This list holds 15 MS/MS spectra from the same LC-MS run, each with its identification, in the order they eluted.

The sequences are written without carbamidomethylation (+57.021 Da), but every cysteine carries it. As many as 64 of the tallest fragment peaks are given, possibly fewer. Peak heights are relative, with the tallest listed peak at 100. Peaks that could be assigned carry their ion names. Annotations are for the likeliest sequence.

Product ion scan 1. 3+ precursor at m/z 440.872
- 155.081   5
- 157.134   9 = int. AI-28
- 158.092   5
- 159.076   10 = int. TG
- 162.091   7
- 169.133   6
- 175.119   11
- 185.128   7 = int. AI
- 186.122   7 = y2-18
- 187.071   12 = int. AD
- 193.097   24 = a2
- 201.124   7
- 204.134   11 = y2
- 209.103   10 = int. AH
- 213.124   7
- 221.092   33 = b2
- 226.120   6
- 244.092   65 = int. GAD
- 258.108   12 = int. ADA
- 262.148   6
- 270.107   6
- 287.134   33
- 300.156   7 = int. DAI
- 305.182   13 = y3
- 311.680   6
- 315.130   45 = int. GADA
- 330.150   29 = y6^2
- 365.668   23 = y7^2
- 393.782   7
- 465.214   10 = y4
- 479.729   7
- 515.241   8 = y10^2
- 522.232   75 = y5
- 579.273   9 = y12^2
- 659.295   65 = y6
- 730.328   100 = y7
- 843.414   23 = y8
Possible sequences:
1) YGADAIAHGCTGK: 99%
Modified residues: only the fixed ones | Molecular formula: C55H85N17O19S | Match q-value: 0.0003

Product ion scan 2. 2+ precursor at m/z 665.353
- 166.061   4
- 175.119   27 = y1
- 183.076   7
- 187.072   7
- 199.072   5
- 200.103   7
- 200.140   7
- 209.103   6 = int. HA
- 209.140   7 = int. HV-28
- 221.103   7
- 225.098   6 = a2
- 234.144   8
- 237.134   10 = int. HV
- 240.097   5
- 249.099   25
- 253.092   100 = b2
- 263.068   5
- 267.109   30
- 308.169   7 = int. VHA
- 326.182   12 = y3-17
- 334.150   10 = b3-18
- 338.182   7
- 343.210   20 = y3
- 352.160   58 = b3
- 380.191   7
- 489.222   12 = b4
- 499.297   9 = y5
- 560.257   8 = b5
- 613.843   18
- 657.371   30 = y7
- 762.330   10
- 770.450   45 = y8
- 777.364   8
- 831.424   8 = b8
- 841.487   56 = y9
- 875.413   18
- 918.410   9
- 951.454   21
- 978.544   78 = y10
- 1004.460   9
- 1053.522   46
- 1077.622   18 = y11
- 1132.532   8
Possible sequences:
1) DHVHALSAGVPAR: 99%
Modified residues: none | Molecular formula: C57H92N20O17 | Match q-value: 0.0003

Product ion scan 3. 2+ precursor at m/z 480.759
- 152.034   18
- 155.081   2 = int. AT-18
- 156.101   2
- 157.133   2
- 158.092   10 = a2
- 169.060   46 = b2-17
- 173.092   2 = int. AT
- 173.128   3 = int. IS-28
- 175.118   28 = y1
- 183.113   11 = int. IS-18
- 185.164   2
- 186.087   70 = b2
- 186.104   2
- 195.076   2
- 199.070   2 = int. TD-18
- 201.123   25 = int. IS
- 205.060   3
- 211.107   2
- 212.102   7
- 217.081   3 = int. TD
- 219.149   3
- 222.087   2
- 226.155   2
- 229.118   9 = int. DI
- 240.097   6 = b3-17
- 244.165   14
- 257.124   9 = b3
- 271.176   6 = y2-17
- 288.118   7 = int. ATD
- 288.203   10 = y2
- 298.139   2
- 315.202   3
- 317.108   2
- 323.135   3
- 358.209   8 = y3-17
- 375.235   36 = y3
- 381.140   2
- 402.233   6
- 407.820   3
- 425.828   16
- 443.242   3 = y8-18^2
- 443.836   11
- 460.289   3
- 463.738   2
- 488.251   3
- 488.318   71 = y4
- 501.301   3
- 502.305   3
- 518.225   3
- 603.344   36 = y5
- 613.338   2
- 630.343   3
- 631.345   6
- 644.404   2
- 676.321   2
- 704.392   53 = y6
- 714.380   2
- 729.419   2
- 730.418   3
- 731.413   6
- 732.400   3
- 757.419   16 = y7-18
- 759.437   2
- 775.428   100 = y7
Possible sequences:
1) GQATDISIR: 99%
Modified residues: none | Molecular formula: C39H69N13O15 | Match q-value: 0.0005

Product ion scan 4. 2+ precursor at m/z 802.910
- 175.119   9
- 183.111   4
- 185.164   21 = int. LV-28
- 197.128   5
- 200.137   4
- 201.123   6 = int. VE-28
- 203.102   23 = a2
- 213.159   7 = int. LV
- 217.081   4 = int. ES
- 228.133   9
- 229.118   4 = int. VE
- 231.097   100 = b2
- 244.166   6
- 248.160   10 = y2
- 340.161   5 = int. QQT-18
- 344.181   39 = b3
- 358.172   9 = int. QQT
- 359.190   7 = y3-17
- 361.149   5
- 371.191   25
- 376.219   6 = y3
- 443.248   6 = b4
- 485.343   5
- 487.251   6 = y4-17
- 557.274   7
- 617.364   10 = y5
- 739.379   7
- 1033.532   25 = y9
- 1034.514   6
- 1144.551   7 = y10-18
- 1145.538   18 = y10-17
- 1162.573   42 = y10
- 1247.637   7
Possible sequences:
1) TELVESNSQLQQTK: 99%
Modified residues: none | Molecular formula: C66H113N19O27 | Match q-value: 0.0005

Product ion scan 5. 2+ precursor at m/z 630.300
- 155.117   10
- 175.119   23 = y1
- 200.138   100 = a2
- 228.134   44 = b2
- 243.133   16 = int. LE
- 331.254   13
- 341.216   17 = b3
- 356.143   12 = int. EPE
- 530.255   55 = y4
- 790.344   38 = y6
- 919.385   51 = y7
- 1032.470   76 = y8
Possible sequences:
1) NLLEMEPEER: 99%
Modified residues: none | Molecular formula: C52H86N14O20S | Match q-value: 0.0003

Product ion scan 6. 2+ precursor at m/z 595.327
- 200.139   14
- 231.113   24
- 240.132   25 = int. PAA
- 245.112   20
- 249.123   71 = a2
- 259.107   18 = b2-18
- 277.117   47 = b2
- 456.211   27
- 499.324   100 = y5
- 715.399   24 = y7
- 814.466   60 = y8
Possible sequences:
1) EFVVTDPAAIK: 90%
Modified residues: none | Molecular formula: C55H88N12O17 | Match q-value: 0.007

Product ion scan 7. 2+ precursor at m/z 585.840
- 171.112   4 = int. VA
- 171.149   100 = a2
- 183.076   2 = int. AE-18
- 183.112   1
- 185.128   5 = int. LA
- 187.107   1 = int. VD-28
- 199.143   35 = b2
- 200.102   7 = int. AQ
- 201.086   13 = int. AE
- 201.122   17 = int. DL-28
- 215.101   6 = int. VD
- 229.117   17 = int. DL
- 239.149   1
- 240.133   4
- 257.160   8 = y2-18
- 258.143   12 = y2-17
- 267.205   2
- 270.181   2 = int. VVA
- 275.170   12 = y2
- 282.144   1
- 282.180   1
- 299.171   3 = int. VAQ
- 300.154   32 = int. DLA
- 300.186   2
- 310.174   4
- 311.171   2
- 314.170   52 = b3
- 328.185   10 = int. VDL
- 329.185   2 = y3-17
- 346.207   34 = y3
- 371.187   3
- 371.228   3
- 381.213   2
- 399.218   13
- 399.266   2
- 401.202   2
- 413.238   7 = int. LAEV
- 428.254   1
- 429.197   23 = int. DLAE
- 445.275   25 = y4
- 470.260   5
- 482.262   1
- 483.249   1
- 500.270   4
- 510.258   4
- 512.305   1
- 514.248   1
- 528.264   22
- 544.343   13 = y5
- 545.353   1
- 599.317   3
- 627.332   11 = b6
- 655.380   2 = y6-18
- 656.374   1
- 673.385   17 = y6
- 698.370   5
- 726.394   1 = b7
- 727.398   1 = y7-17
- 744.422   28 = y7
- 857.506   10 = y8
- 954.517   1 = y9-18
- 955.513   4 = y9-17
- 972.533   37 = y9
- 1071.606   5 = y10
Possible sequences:
1) VVDLAEVVAQK: 99%
Modified residues: none | Molecular formula: C52H91N13O17 | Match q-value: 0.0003

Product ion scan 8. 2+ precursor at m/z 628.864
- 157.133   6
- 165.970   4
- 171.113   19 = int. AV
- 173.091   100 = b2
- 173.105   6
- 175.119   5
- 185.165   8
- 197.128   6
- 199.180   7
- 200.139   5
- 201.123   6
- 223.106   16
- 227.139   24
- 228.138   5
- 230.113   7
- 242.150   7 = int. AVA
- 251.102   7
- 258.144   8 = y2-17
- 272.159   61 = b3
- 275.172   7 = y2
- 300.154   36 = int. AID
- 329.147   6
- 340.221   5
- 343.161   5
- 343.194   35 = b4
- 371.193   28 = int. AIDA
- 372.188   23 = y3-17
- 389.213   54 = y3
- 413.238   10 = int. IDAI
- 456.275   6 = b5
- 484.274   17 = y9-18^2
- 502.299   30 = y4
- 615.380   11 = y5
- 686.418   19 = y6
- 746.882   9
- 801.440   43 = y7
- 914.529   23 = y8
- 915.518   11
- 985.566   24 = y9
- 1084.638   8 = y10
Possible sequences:
1) TAVAIDAIINQK: 99%
Modified residues: none | Molecular formula: C55H97N15O18 | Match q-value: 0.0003

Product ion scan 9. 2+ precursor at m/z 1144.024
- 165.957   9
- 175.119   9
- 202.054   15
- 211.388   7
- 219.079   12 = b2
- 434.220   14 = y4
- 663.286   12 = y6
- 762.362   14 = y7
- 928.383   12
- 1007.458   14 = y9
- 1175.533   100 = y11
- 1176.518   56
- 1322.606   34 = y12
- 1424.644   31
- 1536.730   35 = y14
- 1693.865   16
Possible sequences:
1) AM(+15.99)FNDGVLTFPAMNVNDADTK: 90%
Modified residues: oxidation on M2 | Molecular formula: C98H151N25O34S2 | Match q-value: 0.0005

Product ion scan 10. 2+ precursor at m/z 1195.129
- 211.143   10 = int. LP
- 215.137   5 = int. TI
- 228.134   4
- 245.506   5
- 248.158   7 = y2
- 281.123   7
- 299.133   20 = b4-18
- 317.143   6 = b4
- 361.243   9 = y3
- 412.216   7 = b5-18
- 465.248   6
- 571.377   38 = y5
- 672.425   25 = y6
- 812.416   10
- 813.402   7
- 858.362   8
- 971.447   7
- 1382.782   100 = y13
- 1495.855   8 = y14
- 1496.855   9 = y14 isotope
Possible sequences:
1) GGTTIGEDYLPLGNTEVTPIITK: 90%
Modified residues: none | Molecular formula: C106H173N25O37 | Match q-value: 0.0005

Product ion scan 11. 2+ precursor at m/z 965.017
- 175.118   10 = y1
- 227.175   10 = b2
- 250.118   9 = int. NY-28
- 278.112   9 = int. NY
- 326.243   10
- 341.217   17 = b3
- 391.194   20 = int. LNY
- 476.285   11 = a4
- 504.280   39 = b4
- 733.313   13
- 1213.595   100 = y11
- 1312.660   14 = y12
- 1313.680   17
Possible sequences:
1) LLNYIVPDFVHVTEGGR: 90%
Modified residues: none | Molecular formula: C89H137N23O25 | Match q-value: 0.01

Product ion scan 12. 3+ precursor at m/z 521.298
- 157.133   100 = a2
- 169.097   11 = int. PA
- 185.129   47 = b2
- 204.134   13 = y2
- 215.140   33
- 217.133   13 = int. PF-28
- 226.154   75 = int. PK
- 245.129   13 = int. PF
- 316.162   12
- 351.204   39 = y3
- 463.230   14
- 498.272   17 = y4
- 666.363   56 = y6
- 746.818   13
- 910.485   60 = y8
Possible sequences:
1) ALEIPKPFPAFFGK: 90%
Modified residues: none | Molecular formula: C79H116N16O17 | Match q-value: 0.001

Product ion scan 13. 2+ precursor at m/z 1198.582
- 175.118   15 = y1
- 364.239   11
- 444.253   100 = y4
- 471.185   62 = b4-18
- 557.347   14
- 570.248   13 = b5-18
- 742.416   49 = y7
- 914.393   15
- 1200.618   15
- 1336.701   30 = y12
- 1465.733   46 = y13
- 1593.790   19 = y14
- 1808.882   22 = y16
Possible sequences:
1) EPFDVTNQEGNYFLANLPATR: 90%
Modified residues: none | Molecular formula: C107H158N28O35 | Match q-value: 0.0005

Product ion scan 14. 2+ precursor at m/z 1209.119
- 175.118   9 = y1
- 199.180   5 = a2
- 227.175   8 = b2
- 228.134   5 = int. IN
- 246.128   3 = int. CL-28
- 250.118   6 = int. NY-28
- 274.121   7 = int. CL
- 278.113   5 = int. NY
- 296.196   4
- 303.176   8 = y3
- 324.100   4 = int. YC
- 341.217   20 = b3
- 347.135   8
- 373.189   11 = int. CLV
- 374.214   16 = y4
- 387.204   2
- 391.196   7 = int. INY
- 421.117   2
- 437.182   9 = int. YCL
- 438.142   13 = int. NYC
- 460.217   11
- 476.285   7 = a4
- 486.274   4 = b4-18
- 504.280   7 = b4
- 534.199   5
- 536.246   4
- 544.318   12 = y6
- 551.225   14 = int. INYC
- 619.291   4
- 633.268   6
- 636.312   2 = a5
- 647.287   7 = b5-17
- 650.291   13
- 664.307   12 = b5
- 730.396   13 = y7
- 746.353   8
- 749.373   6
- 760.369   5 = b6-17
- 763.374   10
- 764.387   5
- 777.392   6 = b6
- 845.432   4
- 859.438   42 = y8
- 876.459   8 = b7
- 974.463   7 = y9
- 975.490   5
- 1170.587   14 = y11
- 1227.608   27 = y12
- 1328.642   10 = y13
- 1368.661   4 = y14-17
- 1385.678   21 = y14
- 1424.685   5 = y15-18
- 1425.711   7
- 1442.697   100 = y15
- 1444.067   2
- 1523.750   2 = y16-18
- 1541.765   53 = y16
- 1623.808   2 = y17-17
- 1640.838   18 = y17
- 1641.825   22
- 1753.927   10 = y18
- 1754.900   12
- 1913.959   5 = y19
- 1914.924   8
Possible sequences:
1) LINYCLVVGGTGPVDEWGIAGAR: 99%
Modified residues: only the fixed ones | Molecular formula: C108H169N29O32S | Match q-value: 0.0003

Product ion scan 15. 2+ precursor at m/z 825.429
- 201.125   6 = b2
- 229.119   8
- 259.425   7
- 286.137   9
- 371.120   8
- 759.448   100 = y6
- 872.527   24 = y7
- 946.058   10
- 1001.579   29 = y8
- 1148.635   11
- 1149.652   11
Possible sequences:
1) ISM(+15.99)TEAELLSLRDR: 90%
Modified residues: oxidation on M3 | Molecular formula: C68H120N20O25S | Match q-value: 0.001

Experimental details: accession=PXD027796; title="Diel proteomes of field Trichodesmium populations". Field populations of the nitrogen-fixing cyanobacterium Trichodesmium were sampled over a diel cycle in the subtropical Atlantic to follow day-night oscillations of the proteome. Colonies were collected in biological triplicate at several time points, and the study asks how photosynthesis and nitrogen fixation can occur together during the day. Sample conditions: organism: Trichodesmium; material: colonies of mixed morphology; setting: open ocean surface, subtropical Atlantic; extract: SDS protein extract, tryptic digest. Enzymatic digestion was performed using trypsin. Acquisition instrument: Q Exactive HF.